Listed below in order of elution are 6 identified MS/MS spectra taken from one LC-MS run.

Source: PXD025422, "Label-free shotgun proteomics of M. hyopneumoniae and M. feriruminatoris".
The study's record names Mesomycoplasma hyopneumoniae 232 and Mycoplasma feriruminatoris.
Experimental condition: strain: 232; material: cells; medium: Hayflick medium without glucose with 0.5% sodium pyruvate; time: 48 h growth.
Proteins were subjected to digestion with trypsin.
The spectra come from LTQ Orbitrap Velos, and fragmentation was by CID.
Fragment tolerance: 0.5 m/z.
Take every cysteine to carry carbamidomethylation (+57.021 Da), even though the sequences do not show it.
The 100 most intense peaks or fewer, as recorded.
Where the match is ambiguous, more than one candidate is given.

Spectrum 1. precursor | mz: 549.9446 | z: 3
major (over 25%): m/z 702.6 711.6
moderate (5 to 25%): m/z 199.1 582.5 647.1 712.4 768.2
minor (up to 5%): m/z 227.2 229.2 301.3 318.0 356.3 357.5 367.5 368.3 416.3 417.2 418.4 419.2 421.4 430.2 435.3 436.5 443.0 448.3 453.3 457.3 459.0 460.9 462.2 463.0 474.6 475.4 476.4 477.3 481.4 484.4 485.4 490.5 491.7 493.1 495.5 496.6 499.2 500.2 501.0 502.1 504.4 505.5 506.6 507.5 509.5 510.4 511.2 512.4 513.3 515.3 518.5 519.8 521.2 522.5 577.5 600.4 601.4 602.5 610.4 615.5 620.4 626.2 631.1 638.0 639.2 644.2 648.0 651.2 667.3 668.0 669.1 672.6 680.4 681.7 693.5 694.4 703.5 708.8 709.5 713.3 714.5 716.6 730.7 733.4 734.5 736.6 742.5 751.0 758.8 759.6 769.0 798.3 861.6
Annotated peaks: 582.5: y11^2, 647.1: y12^2 +E, 711.6: y13^2 +E, 768.2: y14^2 +I, 512.4: y14^3, 227.2: b2 +II, 430.2: y4-H2O, 638.0: y12-H2O^2, 702.6: y13-H2O^2, 199.1: a2
Best match: IIEESGASFHESLTK
Probability: 0.99
Close rivals: none close
Theoretical neutral mass: 1646.8152 Da
Measured neutral mass: 1646.812 Da

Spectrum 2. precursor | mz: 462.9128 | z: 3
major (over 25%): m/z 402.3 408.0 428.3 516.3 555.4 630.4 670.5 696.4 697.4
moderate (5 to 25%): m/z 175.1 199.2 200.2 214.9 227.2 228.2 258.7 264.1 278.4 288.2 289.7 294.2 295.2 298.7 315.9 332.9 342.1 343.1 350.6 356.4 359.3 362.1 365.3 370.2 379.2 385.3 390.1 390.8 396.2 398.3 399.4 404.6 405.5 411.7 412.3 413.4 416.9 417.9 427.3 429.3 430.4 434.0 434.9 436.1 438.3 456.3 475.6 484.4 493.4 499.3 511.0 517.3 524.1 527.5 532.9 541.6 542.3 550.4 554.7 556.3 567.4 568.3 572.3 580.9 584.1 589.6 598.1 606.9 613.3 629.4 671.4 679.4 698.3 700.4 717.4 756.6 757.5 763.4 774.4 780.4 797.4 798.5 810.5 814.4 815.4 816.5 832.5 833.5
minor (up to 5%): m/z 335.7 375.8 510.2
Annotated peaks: 175.1: y1 +R, 288.2: y2 +I, 402.3: y3 +N, 516.3: y4 +N, 258.7: y4^2, 630.4: y5 +N, 315.9: y5^2, 717.4: y6 +S, 359.3: y6^2, 832.5: y7 +D, 416.9: y7^2, 343.1: b2 +RW, 456.3: b3 +L, 555.4: b4 +V, 278.4: b4^2, 670.5: b5 +D, 335.7: b5^2, 757.5: b6 +S, 379.2: b6^2, 493.4: b8^2 +NN, 550.4: b9^2 +N, 385.3: y3-NH3, 613.3: y5-NH3, 814.4: y7-H2O, 438.3: b3-H2O, 428.3: a3, 606.9: b10^2 or y10-H2O^2, 517.3: y4 iso1, 556.3: b4 iso1, 671.4: b5 iso1, 833.5: y7 iso1
Best match: RWLVDSNNNIR
Probability: 0.99
Close rivals: none close
Theoretical neutral mass: 1385.7164 Da
Measured neutral mass: 1385.717 Da

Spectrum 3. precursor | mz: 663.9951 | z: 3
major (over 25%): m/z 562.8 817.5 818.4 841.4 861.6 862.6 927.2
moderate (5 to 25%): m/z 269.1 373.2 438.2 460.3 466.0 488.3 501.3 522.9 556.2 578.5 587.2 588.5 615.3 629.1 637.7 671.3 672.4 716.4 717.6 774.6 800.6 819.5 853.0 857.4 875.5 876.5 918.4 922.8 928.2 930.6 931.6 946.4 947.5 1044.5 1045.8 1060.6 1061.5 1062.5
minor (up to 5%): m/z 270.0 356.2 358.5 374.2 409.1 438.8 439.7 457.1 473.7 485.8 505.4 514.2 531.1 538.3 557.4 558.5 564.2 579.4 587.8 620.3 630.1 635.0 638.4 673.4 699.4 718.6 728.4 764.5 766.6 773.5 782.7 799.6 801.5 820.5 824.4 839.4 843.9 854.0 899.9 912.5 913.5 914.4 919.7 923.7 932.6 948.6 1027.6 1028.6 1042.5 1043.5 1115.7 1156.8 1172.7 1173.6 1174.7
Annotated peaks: 373.2: y3 +PEK, 501.3: y4 +K, 615.3: y5 +N, 716.4: y6 +T, 817.5: y7 +T, 930.6: y8 +L, 1044.5: y9 +N, 522.9: y9^2, 1115.7: y10 +A, 1172.7: y11 +G, 774.6: y14^2 +LDF, 861.6: y16^2 +SS, 927.2: y17^2 +M, 269.1: b2 +HM, 556.2: b5 +SSL, 671.3: b6 +D, 875.5: b8 +FG, 946.4: b9 +A, 1060.6: b10 +N, 1173.6: b11 +L, 699.4: y6-NH3, 912.5: y8-H2O, 538.3: b5-H2O, 857.4: b8-H2O, 587.2: y11^2 or b11^2, 374.2: y3 iso1, 557.4: b5 iso1, 672.4: b6 iso1, 717.6: y6 iso1, 876.5: b8 iso1, 931.6: y8 iso1, 1061.5: b10 iso1, 1174.7: b11 iso1
Best match: HMSSLDFGANLTTNKPEK
Probability: 0.99
Close rivals: none close
Theoretical neutral mass: 1988.9626 Da
Measured neutral mass: 1988.963 Da

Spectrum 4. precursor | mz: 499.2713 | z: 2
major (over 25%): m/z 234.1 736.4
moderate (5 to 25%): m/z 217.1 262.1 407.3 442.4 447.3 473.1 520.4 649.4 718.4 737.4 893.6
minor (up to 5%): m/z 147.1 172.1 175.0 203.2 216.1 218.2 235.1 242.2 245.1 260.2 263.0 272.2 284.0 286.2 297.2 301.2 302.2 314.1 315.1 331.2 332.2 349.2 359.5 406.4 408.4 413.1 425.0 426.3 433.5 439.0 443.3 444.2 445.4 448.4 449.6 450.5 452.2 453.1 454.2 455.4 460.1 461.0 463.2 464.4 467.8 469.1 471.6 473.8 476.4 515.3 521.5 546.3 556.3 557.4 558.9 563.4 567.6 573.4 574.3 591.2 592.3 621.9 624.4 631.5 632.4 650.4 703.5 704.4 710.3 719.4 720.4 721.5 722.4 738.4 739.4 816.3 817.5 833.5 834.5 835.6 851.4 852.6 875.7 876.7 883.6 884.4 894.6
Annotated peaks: 260.2: y2 +IK, 407.3: y3 +F, 520.4: y4 +I, 649.4: y5 +E, 736.4: y6 +S, 442.4: y7^2 +F, 262.1: b2 +NF, 851.4: b7, 718.4: y6-H2O, 245.1: b2-NH3, 331.2: b3-H2O, 460.1: b4-H2O, 834.5: b7-NH3, 234.1: a2, 408.4: y3 iso1, 521.5: y4 iso1, 650.4: y5 iso1, 737.4: y6 iso1, 835.6: b7-NH3 iso1, 852.6: b7 iso1
Best match: NFSEIFIK
Probability: 0.99
Close rivals: none close
Theoretical neutral mass: 996.5280 Da
Measured neutral mass: 996.528 Da

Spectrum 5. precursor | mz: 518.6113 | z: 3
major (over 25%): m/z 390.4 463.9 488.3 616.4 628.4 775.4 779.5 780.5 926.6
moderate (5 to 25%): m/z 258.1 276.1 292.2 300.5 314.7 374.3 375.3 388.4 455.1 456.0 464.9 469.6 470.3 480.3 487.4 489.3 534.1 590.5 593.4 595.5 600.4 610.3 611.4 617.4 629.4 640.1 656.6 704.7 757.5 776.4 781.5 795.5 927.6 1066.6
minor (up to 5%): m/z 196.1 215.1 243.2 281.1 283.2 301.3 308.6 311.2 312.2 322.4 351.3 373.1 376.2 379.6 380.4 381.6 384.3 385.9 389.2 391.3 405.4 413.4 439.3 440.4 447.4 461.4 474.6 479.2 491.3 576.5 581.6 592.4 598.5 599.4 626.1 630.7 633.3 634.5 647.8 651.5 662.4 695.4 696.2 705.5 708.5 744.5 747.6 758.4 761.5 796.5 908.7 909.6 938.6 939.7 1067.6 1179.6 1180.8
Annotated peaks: 276.1: y2 +EK, 375.3: y3 +V, 488.3: y4 +L, 616.4: y5 +Q, 779.5: y6 +Y, 390.4: y6^2, 926.6: y7 +F, 463.9: y7^2, 656.6: y11^2, 243.2: b2 +IE, 628.4: b6, 314.7: b6^2, 775.4: b7 +F, 388.4: b7^2, 938.6: b8 +Y, 469.6: b8^2, 1066.6: b9 +Q, 1179.6: b10 +L, 590.5: b10^2, 640.1: b11^2 +V, 704.7: b12^2 +E, 599.4: y5-NH3, 610.3: b6-H2O, 215.1: a2, 376.2: y3 iso1, 489.3: y4 iso1, 617.4: y5 iso1, 629.4: b6 iso1, 776.4: b7 iso1, 780.5: y6 iso1, 927.6: y7 iso1, 939.7: b8 iso1, 1067.6: b9 iso1, 1180.8: b10 iso1
Best match: IESQGLFYQLVEK
Probability: 0.99
Close rivals: none close
Theoretical neutral mass: 1552.8137 Da
Measured neutral mass: 1552.812 Da

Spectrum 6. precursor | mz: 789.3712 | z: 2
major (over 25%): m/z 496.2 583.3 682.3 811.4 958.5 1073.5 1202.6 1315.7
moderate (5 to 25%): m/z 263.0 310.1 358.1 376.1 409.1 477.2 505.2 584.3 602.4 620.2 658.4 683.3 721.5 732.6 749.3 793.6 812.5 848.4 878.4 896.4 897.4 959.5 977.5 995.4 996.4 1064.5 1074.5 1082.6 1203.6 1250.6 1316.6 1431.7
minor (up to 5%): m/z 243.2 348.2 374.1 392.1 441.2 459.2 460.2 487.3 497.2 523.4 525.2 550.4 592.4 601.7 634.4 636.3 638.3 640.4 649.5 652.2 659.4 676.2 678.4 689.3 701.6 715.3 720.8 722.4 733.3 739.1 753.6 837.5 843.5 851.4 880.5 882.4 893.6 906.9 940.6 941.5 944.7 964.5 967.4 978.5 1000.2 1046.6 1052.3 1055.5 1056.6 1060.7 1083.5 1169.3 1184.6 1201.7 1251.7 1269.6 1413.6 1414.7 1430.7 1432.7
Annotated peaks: 310.1: y2 +YK, 409.1: y3 +V, 496.2: y4 +S, 583.3: y5 +S, 682.3: y6 +V, 811.4: y7 +E, 958.5: y8 +F, 1073.5: y9 +D, 1202.6: y10 +E, 1315.7: y11 +L, 658.4: y11^2, 1430.7: y12 +D, 263.0: b2 +FD, 376.1: b3 +L, 505.2: b4 +E, 620.2: b5 +D, 896.4: b7 +FE, 995.4: b8 +V, 1082.6: b9 +S, 1431.7: b12 +SVY, 941.5: y8-NH3, 1055.5: y9-H2O, 1056.6: y9-NH3, 1184.6: y10-H2O, 358.1: b3-H2O, 487.3: b4-H2O, 749.3: b6-H2O, 878.4: b7-H2O, 977.5: b8-H2O, 1064.5: b9-H2O, 1250.6: b11-H2O, 348.2: a3, 477.2: a4, 967.4: a8, 497.2: y4 iso1, 584.3: y5 iso1, 683.3: y6 iso1, 812.5: y7 iso1, 897.4: b7 iso1, 959.5: y8 iso1, 978.5: b8-H2O iso1, 996.4: b8 iso1, 1074.5: y9 iso1, 1083.5: b9 iso1, 1203.6: y10 iso1, 1251.7: b11-H2O iso1, 1316.6: y11 iso1, 1432.7: b12 iso1
Best match: FDLEDFEVSSVYK
Probability: 0.99
Close rivals: none close
Theoretical neutral mass: 1576.7297 Da
Measured neutral mass: 1576.728 Da